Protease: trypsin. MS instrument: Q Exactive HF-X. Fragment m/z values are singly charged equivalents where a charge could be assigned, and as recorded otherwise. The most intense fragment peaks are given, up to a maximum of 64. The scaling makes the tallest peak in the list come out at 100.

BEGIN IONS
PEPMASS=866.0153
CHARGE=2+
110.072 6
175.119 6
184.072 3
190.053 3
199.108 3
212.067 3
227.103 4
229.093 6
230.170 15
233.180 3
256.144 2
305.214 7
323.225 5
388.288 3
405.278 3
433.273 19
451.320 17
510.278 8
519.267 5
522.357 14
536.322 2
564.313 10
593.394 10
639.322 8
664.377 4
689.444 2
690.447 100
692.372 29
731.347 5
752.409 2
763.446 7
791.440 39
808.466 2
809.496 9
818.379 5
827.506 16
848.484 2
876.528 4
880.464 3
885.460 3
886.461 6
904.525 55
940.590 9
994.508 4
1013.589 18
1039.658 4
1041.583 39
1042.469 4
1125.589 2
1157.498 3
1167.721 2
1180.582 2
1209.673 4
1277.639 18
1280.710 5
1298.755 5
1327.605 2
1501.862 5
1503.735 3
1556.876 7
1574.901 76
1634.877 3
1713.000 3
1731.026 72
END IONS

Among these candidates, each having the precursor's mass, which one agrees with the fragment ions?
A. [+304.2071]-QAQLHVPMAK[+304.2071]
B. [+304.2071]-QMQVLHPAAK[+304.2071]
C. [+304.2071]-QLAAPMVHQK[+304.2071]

B; [+304.2071]-QMQVLHPAAK[+304.2071]. b and y ions with a match: 6 for A, 17 for B and 4 for C.

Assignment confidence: high
Annotation: 451.320: y1, 522.357: y2, 593.394: y3, 690.447: y4, 827.506: y5, 940.590: y6, 1039.658: y7, 1167.721: y8, 1298.755: y9, 433.273: b1, 564.313: b2, 692.372: b3, 791.440: b4, 904.525: b5, 1041.583: b6, 1209.673: b8, 1280.710: b9, 405.278: a1, 536.322: a2, 664.377: a3, 763.446: a4, 876.528: a5, 1013.589: a6, 1731.026: parent, 110.072: Imm-H, 305.214: whole tag